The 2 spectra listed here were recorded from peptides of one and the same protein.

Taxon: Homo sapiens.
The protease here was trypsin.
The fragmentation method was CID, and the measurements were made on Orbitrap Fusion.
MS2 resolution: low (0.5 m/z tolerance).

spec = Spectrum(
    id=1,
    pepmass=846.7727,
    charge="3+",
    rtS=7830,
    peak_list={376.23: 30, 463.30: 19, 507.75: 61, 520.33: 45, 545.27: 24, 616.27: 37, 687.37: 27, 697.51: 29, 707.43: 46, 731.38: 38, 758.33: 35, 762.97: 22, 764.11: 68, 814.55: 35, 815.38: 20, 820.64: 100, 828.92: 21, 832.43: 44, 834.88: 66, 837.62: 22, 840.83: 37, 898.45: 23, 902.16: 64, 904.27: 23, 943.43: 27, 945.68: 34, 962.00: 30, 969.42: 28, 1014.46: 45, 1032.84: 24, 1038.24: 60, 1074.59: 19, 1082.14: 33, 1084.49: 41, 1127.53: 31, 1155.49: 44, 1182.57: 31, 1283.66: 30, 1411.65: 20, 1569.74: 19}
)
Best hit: [TMT6plex]-AAEDAAGQALQQADHTWATVVR (confidence 99%)
Annotated peaks: {"545.27": "y5", "616.27": "b4", "687.37": "b5", "697.51": "y12-H2O++", "731.38": "y6", "758.33": "b6", "762.97": "y13++", "832.43": "y7", "840.83": "parent-H2O+++", "904.27": "b16++", "943.43": "b8", "962.00": "y18++", "969.42": "y8", "1014.46": "b9", "1032.84": "b18++", "1074.59": "b19-H2O++", "1084.49": "y9", "1127.53": "b10", "1155.49": "y10", "1182.57": "b21++", "1283.66": "y11", "1411.65": "y12", "1569.74": "b14"}

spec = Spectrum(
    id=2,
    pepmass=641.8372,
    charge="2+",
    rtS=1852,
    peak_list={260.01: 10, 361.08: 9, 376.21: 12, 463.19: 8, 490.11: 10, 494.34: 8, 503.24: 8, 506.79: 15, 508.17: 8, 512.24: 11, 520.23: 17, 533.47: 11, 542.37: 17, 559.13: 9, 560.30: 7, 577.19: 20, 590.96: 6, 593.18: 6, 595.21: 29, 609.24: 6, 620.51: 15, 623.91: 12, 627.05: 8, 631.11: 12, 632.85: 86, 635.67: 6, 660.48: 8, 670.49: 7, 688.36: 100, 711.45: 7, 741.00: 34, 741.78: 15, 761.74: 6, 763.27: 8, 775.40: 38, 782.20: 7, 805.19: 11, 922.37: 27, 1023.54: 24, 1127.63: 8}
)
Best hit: MQTFSPAGSK[TMT6plex] (confidence 99%)
Annotated peaks: {"260.01": "b2", "361.08": "b3", "376.21": "y1", "463.19": "y2", "490.11": "b4-H2O", "508.17": "b4", "512.24": "y8++", "520.23": "y3", "577.19": "b5-H2O", "595.21": "b5", "632.85": "parent-H2O++", "670.49": "y5-H2O", "688.36": "y5", "763.27": "b7", "775.40": "y6", "922.37": "y7", "1023.54": "y8"}

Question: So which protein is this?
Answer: Laminin subunit alpha-5 (LAMA5, O15230).